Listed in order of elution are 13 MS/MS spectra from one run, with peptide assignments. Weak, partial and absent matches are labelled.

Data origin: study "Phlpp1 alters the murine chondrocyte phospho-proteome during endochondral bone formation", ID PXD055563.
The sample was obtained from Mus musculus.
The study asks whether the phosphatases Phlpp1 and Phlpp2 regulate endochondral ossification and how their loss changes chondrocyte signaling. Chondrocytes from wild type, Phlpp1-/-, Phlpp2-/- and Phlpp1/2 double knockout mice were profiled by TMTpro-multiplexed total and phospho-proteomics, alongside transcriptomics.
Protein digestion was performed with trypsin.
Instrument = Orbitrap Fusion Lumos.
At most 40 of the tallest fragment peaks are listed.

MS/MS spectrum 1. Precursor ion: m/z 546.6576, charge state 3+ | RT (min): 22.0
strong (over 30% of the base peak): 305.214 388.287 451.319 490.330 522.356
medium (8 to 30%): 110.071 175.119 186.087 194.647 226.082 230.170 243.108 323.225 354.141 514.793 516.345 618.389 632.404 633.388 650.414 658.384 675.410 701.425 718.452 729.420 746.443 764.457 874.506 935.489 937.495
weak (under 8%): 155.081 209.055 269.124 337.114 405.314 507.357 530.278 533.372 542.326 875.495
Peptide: K[TMTpro]GQGAQNQAK[TMTpro] - 0.75; [TMTpro]-KGQGAQNQAK[TMTpro] - 0.25
The peaks do not settle the modification site.
Source protein: Ribosome-binding protein 1 (Rrbp1, Q99PL5)
Location: 200-209
Species: Mus musculus
Peaks accounted for for the leading candidate:
int(GQ) 186.087
int(QN) 243.108
intact tag 305.214
a1 405.314
y1 451.319
b2 490.330
y2 522.356
b3 618.389
y3-H2O 632.404
y3-NH3 633.388
y3 650.414
b4-NH3 658.384
b4 675.410
a5 718.452
b5-NH3 729.420
b5 746.443
y4 764.457
b6 874.506
y5-NH3 875.495

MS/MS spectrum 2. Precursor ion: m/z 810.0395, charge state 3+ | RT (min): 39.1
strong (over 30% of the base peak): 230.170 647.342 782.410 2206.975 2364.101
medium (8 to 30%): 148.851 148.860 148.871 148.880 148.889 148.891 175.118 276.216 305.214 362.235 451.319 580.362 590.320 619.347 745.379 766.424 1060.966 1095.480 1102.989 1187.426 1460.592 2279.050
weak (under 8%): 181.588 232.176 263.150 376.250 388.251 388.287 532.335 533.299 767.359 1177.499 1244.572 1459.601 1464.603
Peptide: [TMTpro]-M[Oxidation]QNDSAENETAEGEEK[TMTpro] and a sodium ion in place of a proton (+21.982 Da), position not fixed by the fragments - 0.40
Peaks accounted for:
intact tag 305.214
y1 451.319
y2 580.362
b4-CH4SO 745.379
y4 766.424

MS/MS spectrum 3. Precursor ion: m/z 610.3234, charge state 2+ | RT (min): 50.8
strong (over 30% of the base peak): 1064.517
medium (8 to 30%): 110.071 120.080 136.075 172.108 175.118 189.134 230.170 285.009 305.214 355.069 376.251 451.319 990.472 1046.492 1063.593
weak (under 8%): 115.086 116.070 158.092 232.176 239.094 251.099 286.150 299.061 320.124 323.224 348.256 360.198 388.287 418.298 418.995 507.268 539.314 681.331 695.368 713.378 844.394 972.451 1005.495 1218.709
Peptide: [TMTpro]-AYSSFGGGR[Methyl] - 0.85
Mods: a TMTpro tag on the N-terminus and methylation on R9
Theoretical neutral mass: 1218.6318 Da
Precursor mass error: +0.4 ppm
Bonds covered: 5 of 8
Peaks accounted for:
imm F 120.080
imm Y 136.075
y1-NH3 172.108
y1 189.134
y3-NH3 286.150
intact tag 305.214
a1 348.256
y4 360.198
b1 376.251
y5 507.268
b2 539.314
y7 681.331
b4-H2O 695.368
b4 713.378
y8 844.394

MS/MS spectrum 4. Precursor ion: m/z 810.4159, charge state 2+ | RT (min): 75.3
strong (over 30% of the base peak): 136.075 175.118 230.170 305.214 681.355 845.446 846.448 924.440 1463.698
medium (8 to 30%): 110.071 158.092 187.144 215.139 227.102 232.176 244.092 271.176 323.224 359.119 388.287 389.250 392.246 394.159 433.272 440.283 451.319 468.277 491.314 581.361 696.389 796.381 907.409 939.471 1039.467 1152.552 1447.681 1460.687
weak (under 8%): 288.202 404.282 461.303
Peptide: [TMTpro]-YLN[Deamidated]QDYETLR - 0.99
Mods: a TMTpro tag on the N-terminus and deamidation on N3
Theoretical neutral mass: 1618.8163 Da
Precursor mass error: +0.6 ppm
Bonds covered: 8 of 9
Source protein: Calpain-2 catalytic subunit (Capn2, O08529)
Location: 27-36
Species: Mus musculus
Peaks accounted for:
imm Y 136.075
y1-NH3 158.092
y1 175.118
int(TL-CO) 187.144
int(TL) 215.139
int(N[Deamidated]Q) 244.092
y2-NH3 271.176
y2 288.202
intact tag 305.214
int(N[Deamidated]QD) 359.119
y3 389.250
int(YET) 394.159
a1 440.283
b1 468.277
b2 581.361
y5 681.355
b3 696.389
y6 796.381
y7-NH3 907.409
y7 924.440
b5 939.471
y8 1039.467
y9 1152.552

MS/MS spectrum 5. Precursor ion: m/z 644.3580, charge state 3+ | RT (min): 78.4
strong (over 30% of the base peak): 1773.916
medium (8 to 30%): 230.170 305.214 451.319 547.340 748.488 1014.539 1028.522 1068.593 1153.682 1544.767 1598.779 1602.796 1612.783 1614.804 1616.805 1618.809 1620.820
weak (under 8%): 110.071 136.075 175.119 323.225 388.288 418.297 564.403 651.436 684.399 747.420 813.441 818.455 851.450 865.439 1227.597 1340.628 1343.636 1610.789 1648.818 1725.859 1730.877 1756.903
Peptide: [TMTpro]-LEAEAVPEVSEK[TMTpro] with a sodium ion in place of a proton (+21.982 Da) (unlocalised) - 0.40
Peaks accounted for:
intact tag 305.214
b1 418.297
y1 451.319
b2 547.340
b4 747.420
b5 818.455
y6 1014.539

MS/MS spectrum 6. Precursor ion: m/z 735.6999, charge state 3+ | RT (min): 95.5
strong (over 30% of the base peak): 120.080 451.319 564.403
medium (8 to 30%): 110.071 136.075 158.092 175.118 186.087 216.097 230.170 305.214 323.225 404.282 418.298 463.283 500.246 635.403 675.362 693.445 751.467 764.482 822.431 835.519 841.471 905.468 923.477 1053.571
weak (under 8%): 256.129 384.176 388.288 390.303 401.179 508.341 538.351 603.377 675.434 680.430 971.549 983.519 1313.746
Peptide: NATNVEQSFMTM[Oxidation]AAEIK[TMTpro] - 0.55; NATNVEQSFM[Oxidation]TMAAEIK[TMTpro] - 0.45
The peaks do not settle the modification site.
Source protein: Ras-related protein Rab-1A (Rab1a, P62821)
Location: 157-173
Species: Mus musculus
Peaks accounted for for the leading candidate:
imm F 120.080
a2 158.092
b2 186.087
int(TN) 216.097
intact tag 305.214
b4 401.179
y1 451.319
b5 500.246
y2 564.403
y3-H2O 675.434
y3 693.445
y4 764.482
y5 835.519

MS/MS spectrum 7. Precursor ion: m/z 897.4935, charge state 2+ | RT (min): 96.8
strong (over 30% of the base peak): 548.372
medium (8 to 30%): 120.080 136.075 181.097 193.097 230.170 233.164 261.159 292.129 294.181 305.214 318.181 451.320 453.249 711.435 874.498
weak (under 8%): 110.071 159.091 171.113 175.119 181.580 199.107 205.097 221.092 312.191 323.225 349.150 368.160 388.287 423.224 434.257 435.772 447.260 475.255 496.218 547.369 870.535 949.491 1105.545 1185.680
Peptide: LFGYQPTIYYPK[TMTpro] - 0.99
Mods: a TMTpro tag on K12
Theoretical neutral mass: 1792.9724 Da
Precursor mass error: -0.0 ppm
Bonds covered: 7 of 11
Source protein: NAD(P)H-hydrate epimerase (Naxe, Q8K4Z3)
Location: 127-138
Species: Mus musculus
Peaks accounted for:
imm F 120.080
imm Y 136.075
int(PT-CO) 171.113
int(PT-H2O) 181.097
int(GY-CO) 193.097
int(PT) 199.107
int(FG) 205.097
int(GY) 221.092
a2 233.164
b2 261.159
int(YQ) 292.129
int(PTI-H2O) 294.181
intact tag 305.214
int(PTI) 312.191
b3 318.181
int(GYQ) 349.150
int(FGY) 368.160
y1 451.320
int(PTIY) 475.255
int(FGYQ) 496.218
y2 548.372
y3 711.435
y4 874.498
y7 1185.680

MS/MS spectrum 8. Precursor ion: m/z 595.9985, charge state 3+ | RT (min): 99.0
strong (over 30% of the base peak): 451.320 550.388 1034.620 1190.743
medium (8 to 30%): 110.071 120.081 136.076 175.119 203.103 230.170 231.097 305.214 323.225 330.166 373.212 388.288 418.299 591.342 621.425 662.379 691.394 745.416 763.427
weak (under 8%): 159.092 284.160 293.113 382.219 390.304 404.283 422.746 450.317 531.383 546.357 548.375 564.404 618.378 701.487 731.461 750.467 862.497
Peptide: TEVLTSLYEEAVK[TMTpro] - 0.99
Mods: a TMTpro tag on K13
Theoretical neutral mass: 1784.9732 Da
Precursor mass error: +0.2 ppm
Bonds covered: 6 of 12
Source protein: Alpha-2-macroglobulin (A2M, Q7SIH1)
Location: 1201-1213
Species: Bos taurus
Peaks accounted for:
imm Y 136.076
a2 203.103
b2 231.097
intact tag 305.214
b3 330.166
y1 451.320
y2 550.388
y3 621.425
y4 750.467

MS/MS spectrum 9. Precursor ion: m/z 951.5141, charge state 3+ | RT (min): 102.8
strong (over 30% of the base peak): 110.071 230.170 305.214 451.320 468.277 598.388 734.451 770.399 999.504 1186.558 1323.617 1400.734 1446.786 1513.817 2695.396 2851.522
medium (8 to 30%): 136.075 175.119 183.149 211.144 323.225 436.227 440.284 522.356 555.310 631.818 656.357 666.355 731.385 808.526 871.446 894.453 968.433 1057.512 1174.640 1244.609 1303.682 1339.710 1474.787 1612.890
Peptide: [TMTpro]-YSTNTQIQVLPEGGETPIFK[TMTpro], carrying a sodium ion in place of a proton (+21.982 Da) at an undetermined site - 0.90
Source protein: Scinderin (Scin, Q60604)
Location: 322-341
Species: Mus musculus
Peaks accounted for:
imm Y 136.075
int(LP-CO) 183.149
int(LP) 211.144
intact tag 305.214
a1 440.284
y1 451.320
b1 468.277
b2 555.310
y2 598.388
b3 656.357
b4 770.399
y4 808.526
b5 871.446
b6 999.504
y8 1174.640
y9 1303.682
b9 1339.710
y10 1400.734
y11 1513.817
y12 1612.890

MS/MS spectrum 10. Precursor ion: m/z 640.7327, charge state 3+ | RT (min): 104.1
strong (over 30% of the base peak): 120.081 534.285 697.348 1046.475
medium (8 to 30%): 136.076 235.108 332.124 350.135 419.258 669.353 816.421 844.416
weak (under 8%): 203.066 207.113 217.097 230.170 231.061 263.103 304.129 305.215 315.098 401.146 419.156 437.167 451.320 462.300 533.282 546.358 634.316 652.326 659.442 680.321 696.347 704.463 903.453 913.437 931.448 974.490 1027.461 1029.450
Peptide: unidentified

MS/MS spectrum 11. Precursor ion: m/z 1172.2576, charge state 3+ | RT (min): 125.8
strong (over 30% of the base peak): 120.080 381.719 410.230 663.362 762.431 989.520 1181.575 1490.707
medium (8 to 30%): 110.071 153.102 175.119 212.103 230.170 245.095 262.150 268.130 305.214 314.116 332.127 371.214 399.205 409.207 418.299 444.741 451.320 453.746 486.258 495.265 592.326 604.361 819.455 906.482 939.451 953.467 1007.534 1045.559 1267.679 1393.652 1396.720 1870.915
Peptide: [TMTpro]-GTEAVGSTFLEAIPM[Oxidation]SLPPDVEFNRPFLC[Carbamidomethyl] - 0.75; [TMTpro]-GTEAVGSTFLEAIP[Oxidation]MSLPPDVEFNRPFLC[Carbamidomethyl] - 0.15
The peaks do not settle the modification site.
Source protein: Alpha-1-antiproteinase (SERPINA1, P34955)
Location: 366-394
Species: Bos taurus
Peaks accounted for for the leading candidate:
imm F 120.080
int(PM[Oxidation]) 245.095
intact tag 305.214
int(PM[Oxidation]S-H2O) 314.116
int(PM[Oxidation]S) 332.127
int(PPDV) 409.207
b3 592.326
b4 663.362
b5 762.431
b6 819.455
b7 906.482
y7 953.467
b8-H2O 989.520
b8 1007.534
y9 1181.575
b10 1267.679
y11 1393.652
b11 1396.720
y12 1490.707
y16-CH4SO 1870.915

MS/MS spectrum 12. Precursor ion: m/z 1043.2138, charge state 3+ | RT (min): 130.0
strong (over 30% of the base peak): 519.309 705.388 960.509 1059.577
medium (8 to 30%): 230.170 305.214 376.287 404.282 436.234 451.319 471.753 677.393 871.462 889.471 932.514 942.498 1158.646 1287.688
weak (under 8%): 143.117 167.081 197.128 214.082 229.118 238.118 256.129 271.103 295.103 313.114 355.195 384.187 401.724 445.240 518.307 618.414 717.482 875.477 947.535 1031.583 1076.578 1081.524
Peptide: [TMTpro]-LSIVDDEATLNGMGLVITQALSEYNR selected as M+1 - 0.40; [TMTpro]-LSIVDDEATLN[Deamidated]GMGLVITQALSEYNR - 0.20
Either deamidation, or the instrument picked a heavier isotope.
Peaks accounted for for the leading candidate:
intact tag 305.214
b3 618.414
b4 717.482
b6 947.535
b7 1076.578
y9 1081.524

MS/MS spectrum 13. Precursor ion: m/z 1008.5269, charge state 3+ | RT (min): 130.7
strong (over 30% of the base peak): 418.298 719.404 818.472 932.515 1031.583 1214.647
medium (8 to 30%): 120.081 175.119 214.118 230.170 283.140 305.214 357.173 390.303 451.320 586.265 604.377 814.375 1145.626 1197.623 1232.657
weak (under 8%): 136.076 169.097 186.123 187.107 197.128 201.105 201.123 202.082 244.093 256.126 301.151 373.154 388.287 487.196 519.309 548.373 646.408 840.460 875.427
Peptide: [TMTpro]-IWDVNVNSVVSTFPMGSNVLDQQLG - 0.90
Mods: a TMTpro tag on the N-terminus
Theoretical neutral mass: 3022.5395 Da
Precursor mass error: +6.4 ppm
Bonds covered: 8 of 24
Source protein: WD repeat-containing protein 1 (Wdr1, O88342)
Location: 260-284
Species: Mus musculus
Peaks accounted for:
imm F 120.081
int(SV-H2O) 169.097
int(VN-CO) 186.123
int(SV) 187.107
int(NS) 202.082
int(VN) 214.118
int(DQ) 244.093
int(VNS-H2O) 283.140
int(VNS) 301.151
intact tag 305.214
int(PMGS) 373.154
a1 390.303
b1 418.298
int(PMGSN) 487.196
int(PMGSNV) 586.265
b2 604.377
b3 719.404
b4 818.472
b5 932.515
b6 1031.583
b7 1145.626
b8-H2O 1214.647
b8 1232.657